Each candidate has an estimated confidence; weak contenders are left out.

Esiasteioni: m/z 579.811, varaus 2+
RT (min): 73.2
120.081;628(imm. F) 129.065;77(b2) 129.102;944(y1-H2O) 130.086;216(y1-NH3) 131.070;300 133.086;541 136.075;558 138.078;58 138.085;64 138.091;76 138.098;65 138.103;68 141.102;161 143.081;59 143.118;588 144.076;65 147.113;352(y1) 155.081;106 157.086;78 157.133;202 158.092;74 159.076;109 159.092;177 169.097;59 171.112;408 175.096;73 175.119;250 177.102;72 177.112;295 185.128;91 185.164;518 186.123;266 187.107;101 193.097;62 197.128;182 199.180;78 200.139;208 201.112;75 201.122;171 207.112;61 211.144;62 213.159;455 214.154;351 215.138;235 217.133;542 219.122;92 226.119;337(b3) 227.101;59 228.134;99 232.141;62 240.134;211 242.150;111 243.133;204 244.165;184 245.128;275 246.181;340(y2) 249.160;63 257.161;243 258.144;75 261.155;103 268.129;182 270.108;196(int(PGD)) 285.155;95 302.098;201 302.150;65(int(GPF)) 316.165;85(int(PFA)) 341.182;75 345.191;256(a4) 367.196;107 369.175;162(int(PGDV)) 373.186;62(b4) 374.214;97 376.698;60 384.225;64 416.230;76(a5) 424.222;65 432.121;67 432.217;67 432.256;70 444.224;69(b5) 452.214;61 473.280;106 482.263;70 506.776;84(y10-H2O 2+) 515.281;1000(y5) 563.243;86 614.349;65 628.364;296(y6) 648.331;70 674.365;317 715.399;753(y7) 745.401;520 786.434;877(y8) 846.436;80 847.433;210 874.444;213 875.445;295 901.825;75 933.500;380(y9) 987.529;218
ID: AGPFASLPGDVK
P(correct): 99%
Calculated monoisotopic mass: 1157.6081 Da; Cleavages seen: 8 of 11; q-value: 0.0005

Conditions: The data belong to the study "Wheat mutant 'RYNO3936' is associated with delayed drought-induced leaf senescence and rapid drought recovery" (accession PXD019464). The specimen is from Triticum aestivum. Recorded for this sample: material: leaf. Enzymatic digestion was performed using trypsin. These spectra were measured on Orbitrap Fusion.